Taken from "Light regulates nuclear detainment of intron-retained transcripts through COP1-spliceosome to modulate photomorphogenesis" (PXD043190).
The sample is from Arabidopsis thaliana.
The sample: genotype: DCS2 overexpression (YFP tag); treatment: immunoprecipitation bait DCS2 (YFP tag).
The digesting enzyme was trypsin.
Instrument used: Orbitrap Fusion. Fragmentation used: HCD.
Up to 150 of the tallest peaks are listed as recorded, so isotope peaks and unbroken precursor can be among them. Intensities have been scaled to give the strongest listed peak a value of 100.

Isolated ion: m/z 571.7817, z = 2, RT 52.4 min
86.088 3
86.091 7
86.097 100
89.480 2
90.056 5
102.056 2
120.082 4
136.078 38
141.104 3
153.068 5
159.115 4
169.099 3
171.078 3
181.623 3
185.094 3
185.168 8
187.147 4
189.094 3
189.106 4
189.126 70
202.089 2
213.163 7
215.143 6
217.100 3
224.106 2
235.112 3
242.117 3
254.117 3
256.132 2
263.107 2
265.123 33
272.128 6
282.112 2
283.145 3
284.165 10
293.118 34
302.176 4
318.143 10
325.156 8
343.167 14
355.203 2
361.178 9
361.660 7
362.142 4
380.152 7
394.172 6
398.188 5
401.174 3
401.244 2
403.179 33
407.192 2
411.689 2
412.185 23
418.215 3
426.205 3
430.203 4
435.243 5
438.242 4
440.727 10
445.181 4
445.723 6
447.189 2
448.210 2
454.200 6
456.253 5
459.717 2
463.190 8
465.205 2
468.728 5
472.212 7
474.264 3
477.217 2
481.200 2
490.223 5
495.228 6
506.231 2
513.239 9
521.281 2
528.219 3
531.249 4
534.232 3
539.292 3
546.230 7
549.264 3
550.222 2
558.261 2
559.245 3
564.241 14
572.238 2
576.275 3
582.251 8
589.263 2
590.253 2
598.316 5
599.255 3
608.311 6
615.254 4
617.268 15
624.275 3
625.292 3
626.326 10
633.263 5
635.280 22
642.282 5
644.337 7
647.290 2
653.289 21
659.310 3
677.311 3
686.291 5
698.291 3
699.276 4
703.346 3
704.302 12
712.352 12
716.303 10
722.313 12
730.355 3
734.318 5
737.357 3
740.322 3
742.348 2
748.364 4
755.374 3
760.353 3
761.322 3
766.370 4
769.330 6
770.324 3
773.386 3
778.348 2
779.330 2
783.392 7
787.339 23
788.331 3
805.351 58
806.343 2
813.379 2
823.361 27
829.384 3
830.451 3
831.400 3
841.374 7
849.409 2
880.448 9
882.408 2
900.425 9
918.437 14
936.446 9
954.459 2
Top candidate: YESTTASTLVA
How sure: 0.99
Alternatives: none found
Modified residues: none; Share of listed intensity explained: 43%; Backbone bonds with an ion: 9 of 10; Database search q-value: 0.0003; Order not shown by the fragments: Y1-E2
What each peak is: immonium L/I (86.097); y2 (189.126); immonium Y (136.078); b2 (293.118); a2 (265.123); b8-H2O (823.361); b6-H2O (635.280); b6 (653.289); b5-H2O (564.241); b7-H2O (722.313); int STL-H2O (284.165); b9-H2O (936.446); int STTA (361.178); b5 (582.251); b4-H2O (463.190); int LV-CO (185.168); b8 (841.374); b3 (380.152); int LV (213.163); int TL (215.143); y1 (90.056); int STL (302.176); b3-H2O (362.142); int TL-CO (187.147); a6 (625.292); b7 (740.322); b4 (481.200); int STLV (401.244); a8 (813.379); b9 (954.459); immonium E (102.056)
Further peaks fit a co-eluting peptide: FDPANYPYR (2+), giving b2 (263.107); y3 (435.243); y5 (712.352); y6 (783.392); y7 (880.448)